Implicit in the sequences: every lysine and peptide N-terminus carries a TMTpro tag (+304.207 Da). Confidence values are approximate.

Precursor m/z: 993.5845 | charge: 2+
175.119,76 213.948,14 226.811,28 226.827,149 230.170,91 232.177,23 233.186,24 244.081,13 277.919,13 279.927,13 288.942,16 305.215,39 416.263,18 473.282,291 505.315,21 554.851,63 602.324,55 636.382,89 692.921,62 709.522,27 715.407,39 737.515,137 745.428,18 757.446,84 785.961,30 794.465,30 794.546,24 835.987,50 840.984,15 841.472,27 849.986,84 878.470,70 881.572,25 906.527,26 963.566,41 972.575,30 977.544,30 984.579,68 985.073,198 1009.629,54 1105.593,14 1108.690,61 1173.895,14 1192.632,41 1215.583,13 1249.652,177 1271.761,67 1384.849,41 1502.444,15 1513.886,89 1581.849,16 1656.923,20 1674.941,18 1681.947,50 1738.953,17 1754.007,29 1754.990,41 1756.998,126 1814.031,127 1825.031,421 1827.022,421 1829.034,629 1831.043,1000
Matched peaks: 175.12 y1 +R, 416.26 y3 +QL, 473.28 y4 +G, 602.32 y5 +E, 715.41 y6 +I, 878.47 y7 +Y, 977.54 y8 +V, 1105.59 y9 +Q, 1192.63 y10 +S, 1249.65 y11 +G, 737.52 b1 +K, 794.55 b2 +G, 881.57 b3 +S, 1009.63 b4 +Q, 1108.69 b5 +V, 1271.76 b6 +Y, 636.38 b6 2+, 1384.85 b7 +I, 692.92 b7 2+, 1513.89 b8 +E, 757.45 b8 2+, 785.96 b9 2+ +G, 849.99 b10 2+ +Q, 906.53 b11 2+ +L, 1681.95 b10-NH3, 840.98 b10-H2O 2+, 841.47 b10-NH3 2+, 709.52 a1, 984.58 precursor-H2O 2+, 985.07 precursor-NH3 2+, 305.22 tag ion
Best match: KGSQVYIEGQLR
Estimated probability: 99%
Other contenders: none found
Mass error: -0.5 ppm
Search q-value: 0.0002
Neutral mass: 1985.154 Da
Stretches of unproven order: none

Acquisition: Digestion of the proteins employed trypsin. Instrument used: Orbitrap Fusion Lumos.